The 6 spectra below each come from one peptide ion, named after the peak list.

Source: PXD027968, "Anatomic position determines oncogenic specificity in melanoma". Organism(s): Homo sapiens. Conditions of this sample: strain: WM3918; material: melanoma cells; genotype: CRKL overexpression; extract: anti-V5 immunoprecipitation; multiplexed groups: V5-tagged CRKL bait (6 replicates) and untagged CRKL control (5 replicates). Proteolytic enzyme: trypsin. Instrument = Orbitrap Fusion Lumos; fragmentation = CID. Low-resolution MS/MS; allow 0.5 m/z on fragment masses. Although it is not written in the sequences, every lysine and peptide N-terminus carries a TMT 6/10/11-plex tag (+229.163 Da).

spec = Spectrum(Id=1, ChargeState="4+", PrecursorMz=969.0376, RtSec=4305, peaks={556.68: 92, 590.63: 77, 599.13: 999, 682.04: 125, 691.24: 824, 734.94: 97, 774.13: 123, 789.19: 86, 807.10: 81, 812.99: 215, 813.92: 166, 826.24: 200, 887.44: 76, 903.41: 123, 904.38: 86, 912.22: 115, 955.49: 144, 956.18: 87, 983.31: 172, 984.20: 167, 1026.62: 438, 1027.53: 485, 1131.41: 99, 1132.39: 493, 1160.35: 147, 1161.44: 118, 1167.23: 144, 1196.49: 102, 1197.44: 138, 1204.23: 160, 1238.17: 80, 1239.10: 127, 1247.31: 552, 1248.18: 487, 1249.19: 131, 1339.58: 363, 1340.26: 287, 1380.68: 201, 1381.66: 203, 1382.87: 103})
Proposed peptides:
  VPEVTKPSLSQPTAASPIGSSPSPPVNGGNNAK 90%
Ion assignments:
599.13 y10++
691.24 y12++
1247.31 b21++
1339.58 b23++
812.99 b11++
1381.66 y27++
1380.68 y12
983.31 b15++
1160.35 b19++
955.49 y18++
903.41 y7
1196.49 y10
904.38 y7 M+1
1238.17 b21-H2O++

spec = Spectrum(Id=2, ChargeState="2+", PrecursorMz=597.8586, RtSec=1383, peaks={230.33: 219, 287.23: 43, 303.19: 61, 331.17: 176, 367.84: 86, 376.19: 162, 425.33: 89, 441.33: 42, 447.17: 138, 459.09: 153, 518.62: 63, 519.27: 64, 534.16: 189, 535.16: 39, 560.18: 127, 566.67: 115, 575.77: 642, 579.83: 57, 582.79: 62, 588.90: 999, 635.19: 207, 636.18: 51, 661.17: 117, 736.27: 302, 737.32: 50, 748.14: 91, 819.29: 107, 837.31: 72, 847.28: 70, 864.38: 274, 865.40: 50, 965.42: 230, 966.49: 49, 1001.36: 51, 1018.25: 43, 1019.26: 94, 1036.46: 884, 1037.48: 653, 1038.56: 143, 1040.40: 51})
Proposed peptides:
  TQTTSAK 99%
Ion assignments:
588.90 precursor-H2O++
736.27 y5
864.38 y6
635.19 y4
534.16 y3
331.17 b1
376.19 y1
459.09 b2
447.17 y2
560.18 b3
661.17 b4
819.29 b6
748.14 b5
847.28 y6-NH3
303.19 a1
636.18 y4 M+1
737.32 y5 M+1
865.40 y6 M+1
535.16 y3 M+1

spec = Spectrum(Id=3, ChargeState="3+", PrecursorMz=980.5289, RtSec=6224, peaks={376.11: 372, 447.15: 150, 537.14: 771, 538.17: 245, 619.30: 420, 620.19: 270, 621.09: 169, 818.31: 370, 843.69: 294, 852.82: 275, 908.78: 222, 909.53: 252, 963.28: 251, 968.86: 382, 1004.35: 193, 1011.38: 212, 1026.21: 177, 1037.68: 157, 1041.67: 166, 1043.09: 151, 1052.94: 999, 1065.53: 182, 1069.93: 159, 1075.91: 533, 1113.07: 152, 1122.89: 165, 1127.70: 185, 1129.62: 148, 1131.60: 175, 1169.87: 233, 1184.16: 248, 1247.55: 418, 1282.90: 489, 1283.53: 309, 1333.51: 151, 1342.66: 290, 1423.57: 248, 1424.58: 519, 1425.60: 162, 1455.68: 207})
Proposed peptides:
  TTEGITSDSLVAETSITSVEELAK 90%
Ion assignments:
1282.90 b23++
1247.55 b22++
968.86 b17++
376.11 y1
818.31 y5
908.78 b16-H2O++
1011.38 y17++
1004.35 y7
1333.51 b11
447.15 y2

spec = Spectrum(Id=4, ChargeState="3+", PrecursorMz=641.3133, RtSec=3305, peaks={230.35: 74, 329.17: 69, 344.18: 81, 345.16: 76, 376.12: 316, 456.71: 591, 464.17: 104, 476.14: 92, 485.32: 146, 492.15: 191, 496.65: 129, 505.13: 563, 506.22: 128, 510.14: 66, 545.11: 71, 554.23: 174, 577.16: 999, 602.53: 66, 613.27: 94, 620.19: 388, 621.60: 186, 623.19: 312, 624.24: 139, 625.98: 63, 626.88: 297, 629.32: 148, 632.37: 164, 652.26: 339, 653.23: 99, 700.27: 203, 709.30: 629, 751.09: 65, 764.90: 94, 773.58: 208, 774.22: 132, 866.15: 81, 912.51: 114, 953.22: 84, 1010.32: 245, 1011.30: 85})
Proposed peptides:
  DM(+15.99)GTTDSGPYFEK 99%
Ion assignments:
577.16 y8-H2O++
709.30 b11++
456.71 y5++
505.13 y2
652.26 y3
376.12 y1
626.88 b10-H2O++
1010.32 b8
773.58 b12++
700.27 b11-H2O++
492.15 b2
554.23 b9++
485.32 y6++
496.65 b8-H2O++
506.22 y2 M+1
912.51 y5
464.17 a2
653.23 y3 M+1
764.90 b12-H2O++
476.14 y6-H2O++
1011.30 b8 M+1
953.22 b7
866.15 b6
545.11 b9-H2O++

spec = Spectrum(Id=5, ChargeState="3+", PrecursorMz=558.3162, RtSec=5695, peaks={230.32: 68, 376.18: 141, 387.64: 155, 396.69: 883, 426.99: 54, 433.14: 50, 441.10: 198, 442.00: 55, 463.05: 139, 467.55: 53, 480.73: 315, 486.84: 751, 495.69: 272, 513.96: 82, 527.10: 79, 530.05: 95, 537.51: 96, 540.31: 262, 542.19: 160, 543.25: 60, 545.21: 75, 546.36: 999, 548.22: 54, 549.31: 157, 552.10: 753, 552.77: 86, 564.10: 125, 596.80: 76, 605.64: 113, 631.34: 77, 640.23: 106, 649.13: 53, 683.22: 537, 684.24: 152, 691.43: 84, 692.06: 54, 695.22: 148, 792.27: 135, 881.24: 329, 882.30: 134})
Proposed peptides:
  EPNLPTPMTSK 99%
Ion assignments:
546.36 b8-H2O++
396.69 y5++
486.84 y7-H2O++
683.22 b4
881.24 b6
480.73 b7-H2O++
495.69 y7++
441.10 b6++
542.19 a3
387.64 y5-H2O++
684.24 b4 M+1
695.22 y4
376.18 y1
463.05 y2
792.27 y5
882.30 b6 M+1
564.10 y3
605.64 b9++
640.23 b10-H2O++
596.80 b9-H2O++

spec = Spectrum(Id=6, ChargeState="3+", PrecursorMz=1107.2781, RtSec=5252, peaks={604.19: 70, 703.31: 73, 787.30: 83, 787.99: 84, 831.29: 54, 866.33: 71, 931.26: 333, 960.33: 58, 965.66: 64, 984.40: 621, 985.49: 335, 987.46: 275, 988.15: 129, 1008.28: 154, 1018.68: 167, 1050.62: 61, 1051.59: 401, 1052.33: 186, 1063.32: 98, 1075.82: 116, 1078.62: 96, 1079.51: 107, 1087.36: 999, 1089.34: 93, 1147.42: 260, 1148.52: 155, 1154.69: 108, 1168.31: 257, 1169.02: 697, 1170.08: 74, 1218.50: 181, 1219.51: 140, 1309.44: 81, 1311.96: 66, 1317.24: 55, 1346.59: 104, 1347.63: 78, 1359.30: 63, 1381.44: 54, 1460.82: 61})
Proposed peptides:
  KEEENASVIDSAELQAYPALVVEK 90%
Ion assignments:
1087.36 b16++
1169.02 b17++
984.40 y7
1051.59 b15++
985.49 y7 M+1
931.26 y15++ or b13++
987.46 b14++
1147.42 y8
1218.50 y9
1148.52 y8 M+1
1219.51 y9 M+1
988.15 y16++
1346.59 y10
787.30 b10++
1309.44 b20++
1347.63 y10 M+1
703.31 y4
866.33 b12++
604.19 y3